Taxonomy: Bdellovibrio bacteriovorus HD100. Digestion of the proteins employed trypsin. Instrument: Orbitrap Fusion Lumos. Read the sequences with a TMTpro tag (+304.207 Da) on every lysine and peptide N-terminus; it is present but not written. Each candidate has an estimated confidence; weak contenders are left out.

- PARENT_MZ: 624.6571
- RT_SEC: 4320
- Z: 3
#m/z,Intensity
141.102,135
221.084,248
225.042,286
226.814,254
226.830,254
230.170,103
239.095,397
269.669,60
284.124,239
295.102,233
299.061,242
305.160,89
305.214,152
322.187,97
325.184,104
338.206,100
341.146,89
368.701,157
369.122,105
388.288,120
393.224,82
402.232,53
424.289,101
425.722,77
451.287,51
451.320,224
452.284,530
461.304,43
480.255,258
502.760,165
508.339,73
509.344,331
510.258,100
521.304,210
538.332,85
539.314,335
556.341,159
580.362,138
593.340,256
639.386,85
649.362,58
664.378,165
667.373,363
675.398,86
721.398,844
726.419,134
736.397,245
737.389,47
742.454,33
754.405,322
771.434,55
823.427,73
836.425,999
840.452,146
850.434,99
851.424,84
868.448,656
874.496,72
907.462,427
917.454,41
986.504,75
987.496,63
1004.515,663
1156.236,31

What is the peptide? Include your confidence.
FSQSNPADGALSAFR
Conf.: 99%

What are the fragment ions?
322.187 y2+, 393.224 y3+, 480.255 y4+, 593.340 y5+, 664.378 y6+, 721.398 y7+, 836.425 y8+, 907.462 y9+, 1004.515 y10+, 502.760 y10++, 452.284 b1+, 539.314 b2+, 667.373 b3+, 754.405 b4+, 868.448 b5+, 305.160 y2-NH3+, 986.504 y10-H2O+, 987.496 y10-NH3+, 521.304 b2-H2O+, 649.362 b3-H2O+, 736.397 b4-H2O+, 850.434 b5-H2O+, 851.424 b5-NH3+, 424.289 a1+, 840.452 a5+, 284.124 internal PAD, 341.146 internal PADG, 305.214 cleaved tag

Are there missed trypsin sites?
Zero missed sites.

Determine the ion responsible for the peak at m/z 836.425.
What appears at m/z 836.425 is y8+, namely the last 8 residues (DGALSAFR), charge 1+.

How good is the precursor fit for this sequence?
From the calculated m/z, 624.6572, an error of -0.2 ppm follows.

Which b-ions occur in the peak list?
b1, b2, b3, b4 and b5.